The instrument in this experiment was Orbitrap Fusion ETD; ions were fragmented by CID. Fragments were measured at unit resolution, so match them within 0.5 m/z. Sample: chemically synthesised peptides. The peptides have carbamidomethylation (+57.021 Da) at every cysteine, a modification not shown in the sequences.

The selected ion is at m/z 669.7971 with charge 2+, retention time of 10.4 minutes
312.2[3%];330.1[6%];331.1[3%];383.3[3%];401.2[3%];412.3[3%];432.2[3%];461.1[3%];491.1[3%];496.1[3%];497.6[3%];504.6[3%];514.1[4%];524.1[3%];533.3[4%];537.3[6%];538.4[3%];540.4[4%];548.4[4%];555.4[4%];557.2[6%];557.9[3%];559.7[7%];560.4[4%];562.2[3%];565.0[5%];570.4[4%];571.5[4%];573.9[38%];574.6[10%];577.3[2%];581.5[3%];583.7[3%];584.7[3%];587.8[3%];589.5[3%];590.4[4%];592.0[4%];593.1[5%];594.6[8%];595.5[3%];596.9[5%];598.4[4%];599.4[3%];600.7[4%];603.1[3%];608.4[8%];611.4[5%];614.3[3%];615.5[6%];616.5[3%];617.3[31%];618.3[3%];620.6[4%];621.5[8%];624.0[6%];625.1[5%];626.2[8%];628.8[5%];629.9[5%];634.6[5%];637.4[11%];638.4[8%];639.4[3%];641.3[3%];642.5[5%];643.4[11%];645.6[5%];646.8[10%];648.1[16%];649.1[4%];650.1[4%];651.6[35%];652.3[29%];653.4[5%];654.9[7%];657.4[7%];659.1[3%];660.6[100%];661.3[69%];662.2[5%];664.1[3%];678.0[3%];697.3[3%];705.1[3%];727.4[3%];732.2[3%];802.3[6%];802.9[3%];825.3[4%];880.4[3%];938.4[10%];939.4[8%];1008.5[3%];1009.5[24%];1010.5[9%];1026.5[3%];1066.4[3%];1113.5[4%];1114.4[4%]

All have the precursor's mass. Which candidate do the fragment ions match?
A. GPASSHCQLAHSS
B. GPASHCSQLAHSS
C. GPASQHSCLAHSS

A.

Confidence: 99%
Peaks accounted for: 330.1 y3+, 401.2 y4+, 1026.5 y9+, 1113.5 y10+, 537.3 b6+, 697.3 b7+, 825.3 b8+, 938.4 b9+, 1009.5 b10+, 573.9 b11++, 617.3 b12++, 1008.5 y9-H2O+, 660.6 prec-H2O++, 538.4 b6+ isotope, 1010.5 b10+ isotope